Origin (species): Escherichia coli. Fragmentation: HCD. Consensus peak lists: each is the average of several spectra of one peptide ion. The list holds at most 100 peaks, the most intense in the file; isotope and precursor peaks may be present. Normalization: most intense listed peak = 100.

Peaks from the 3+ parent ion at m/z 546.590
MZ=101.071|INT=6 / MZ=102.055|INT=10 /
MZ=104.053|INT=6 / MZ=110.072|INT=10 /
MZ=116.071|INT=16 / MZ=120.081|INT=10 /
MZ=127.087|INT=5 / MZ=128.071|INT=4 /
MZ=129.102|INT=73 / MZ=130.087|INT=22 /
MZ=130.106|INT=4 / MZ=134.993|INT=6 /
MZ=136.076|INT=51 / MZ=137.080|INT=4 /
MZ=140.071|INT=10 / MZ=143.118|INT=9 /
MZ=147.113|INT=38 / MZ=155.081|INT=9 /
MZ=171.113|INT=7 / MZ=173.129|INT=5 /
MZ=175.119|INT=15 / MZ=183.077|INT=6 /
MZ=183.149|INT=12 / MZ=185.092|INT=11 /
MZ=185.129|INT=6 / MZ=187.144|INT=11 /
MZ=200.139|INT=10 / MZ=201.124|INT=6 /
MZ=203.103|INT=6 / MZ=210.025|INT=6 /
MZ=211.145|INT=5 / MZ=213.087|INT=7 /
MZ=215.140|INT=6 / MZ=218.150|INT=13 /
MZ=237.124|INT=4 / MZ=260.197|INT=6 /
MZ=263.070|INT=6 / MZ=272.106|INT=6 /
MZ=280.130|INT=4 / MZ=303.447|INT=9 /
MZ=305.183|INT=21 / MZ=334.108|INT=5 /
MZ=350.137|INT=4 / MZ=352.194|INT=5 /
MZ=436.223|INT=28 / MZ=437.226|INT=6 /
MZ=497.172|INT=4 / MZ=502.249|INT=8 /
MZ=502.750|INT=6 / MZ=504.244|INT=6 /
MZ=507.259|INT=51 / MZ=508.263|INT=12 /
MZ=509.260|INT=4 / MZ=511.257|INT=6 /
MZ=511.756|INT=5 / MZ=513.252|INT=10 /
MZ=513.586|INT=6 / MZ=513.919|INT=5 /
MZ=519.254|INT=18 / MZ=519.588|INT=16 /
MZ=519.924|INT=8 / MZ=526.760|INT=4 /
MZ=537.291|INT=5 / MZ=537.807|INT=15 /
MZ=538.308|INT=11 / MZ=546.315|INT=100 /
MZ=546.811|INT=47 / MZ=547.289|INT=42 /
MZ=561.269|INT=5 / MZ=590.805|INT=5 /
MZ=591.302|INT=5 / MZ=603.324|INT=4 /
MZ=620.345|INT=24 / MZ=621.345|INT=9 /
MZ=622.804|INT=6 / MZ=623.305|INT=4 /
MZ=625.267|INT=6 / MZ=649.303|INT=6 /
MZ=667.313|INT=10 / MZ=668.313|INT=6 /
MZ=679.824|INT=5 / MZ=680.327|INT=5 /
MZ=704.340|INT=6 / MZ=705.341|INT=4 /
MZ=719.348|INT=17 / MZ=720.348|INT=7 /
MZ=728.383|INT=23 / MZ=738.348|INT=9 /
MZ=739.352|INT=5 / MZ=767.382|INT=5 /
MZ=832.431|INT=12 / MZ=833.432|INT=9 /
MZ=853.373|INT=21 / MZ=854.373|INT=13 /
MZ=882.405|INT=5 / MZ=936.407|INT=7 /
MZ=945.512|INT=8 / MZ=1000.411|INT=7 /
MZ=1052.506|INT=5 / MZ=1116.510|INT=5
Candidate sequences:
- ETYKYADM(+15.99)LAMSAK (0.99)
Theoretical neutral mass: 1636.7477 Da | Intensity explained: 46% | Bond coverage: 11 of 13 | Residues the ladder does not order: E1-T2, Y5-A6
Labelled peaks: y1-H2O (129.102), y5 (507.259), immonium Y (136.076), y1 (147.113), y4 (436.223), y6 (620.345), y1-NH3 (130.087), b7-H2O (853.373), y3 (305.183), b7-H2O 13C (854.373), y2 (218.150), y5 13C (508.263), y2-H2O (200.139), a1 (102.055), b6-H2O (738.348), y6 13C (621.345), b2-H2O (213.087), b8-H2O (1000.411), y4 13C (437.226), y12^2 (704.340), y2-NH3 (201.124), b4-H2O (504.244), int. DM(+15.99) (263.070), a2 (203.103), y11^2 (622.804), immonium M (104.053), int. LA (185.129), y10 (1116.510), y8 (882.405), int. ADM(+15.99) (334.108), y10-CH4SO (1052.506), y7 (767.382), b6-H2O 13C (739.352), y11-CH4SO^2 13C (591.302), y11-CH4SO^2 (590.805), int. YAD (350.137), y6-NH3 (603.324), y5 13C2 (509.260), y1-H2O 13C (130.106), int. YADM(+15.99) (497.172), y11^2 13C (623.305), immonium Y 13C (137.080)